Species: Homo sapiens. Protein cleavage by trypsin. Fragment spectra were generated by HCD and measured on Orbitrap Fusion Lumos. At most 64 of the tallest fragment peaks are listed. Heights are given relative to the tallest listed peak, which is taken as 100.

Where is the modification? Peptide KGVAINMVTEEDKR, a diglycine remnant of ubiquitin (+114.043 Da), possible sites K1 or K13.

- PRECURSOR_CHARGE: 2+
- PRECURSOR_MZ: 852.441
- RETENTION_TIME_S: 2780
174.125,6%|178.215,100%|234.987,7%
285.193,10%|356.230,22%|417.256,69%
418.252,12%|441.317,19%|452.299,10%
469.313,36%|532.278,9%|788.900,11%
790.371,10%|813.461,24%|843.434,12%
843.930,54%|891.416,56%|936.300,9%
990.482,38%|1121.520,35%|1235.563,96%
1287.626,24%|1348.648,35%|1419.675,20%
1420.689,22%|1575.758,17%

The modification lies on K13, hence KGVAINMVTEEDK(gg)R. The assignment to K13 agrees with y2 at 417.256, y6 at 891.416 and y9 at 1235.563, while the assignment to K1 does not.

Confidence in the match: 99%
Annotated peaks:
285.193 b3
356.230 b4
417.256 y2
441.317 a5
469.313 b5
532.278 y3
790.371 y5
813.461 b8
843.434 parent-H2O²⁺
843.930 parent-NH3²⁺
891.416 y6
990.482 y7
1121.520 y8
1235.563 y9
1287.626 b12
1348.648 y10
1419.675 y11
1420.689 y11 13C
1575.758 y13